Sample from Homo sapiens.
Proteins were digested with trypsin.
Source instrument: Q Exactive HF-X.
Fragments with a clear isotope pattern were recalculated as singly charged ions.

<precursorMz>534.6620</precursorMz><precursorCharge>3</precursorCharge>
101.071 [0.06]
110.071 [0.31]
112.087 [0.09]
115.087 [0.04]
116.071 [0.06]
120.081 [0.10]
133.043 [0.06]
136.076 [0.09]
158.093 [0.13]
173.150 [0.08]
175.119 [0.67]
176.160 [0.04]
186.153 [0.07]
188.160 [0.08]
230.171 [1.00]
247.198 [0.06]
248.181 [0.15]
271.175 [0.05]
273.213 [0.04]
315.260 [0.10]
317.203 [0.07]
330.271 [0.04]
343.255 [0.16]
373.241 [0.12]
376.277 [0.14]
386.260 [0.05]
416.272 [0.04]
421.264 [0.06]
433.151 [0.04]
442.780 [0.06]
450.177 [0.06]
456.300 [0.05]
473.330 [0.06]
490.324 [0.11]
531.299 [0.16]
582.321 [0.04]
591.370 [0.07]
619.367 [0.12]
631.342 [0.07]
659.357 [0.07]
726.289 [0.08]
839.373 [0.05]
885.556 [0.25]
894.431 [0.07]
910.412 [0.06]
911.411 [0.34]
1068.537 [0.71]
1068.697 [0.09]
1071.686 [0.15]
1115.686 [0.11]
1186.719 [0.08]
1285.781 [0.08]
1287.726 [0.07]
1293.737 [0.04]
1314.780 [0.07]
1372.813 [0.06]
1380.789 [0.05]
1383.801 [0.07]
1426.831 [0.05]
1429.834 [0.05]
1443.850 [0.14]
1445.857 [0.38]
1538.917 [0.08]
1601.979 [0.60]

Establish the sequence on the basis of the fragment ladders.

The precursor at m/z 534.6620, charge 3+, has a neutral mass of 1600.964 Da.

For the y series, read from the C-terminus and start from water plus a proton (19.018):
y1 175.119: +156.101 = R
y 1071.686: +896.567 = a gap that this step does not resolve
y 1285.781: +214.095 = a gap, perhaps D + V
Difference between MH+ and the last y ion: 316.19 = S with the terminal +229.16

b ions read from the N-terminal end; the starting point is a proton (1.007):
b1 317.203: +316.196 = S with the terminal +229.16
b2 416.272: +99.069 = V
b3 531.299: +115.027 = D
b4 659.357: +128.058 = Q
b6 1115.686: +456.329 = a gap, perhaps K(+229.16) + V
b7 1186.719: +71.033 = A
b8 1314.780: +128.061 = Q
How far from the last b ion to MH+ minus water? 269.18 = a gap, perhaps L/I + R

The complement of y 175.119 lies 113.08 from b 1314.780: L/I

Combined: (+229.16)-SVDQ(456.329 Da)AQLR. These steps give only the mass of each gap. Mass does not tell L from I, so L stands for either.

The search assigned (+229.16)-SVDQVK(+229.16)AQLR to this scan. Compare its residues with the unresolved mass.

The gap of 456.329 is VK(+229.16), calculated 456.326.
Calculated mass 1600.967 Da; observed 1600.964 Da.

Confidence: secure
Peaks accounted for: 101.071 imm(Q), 112.087 imm(R-NH3), 158.093 y1-NH3, 175.119 y1, 230.171 cleaved tag, 271.175 y2-NH3, 317.203 b1, 416.272 b2, 531.299 b3, 659.357 b4, 1071.686 y7, 1115.686 b6, 1186.719 b7, 1285.781 y9, 1314.780 b8, 1601.979 prec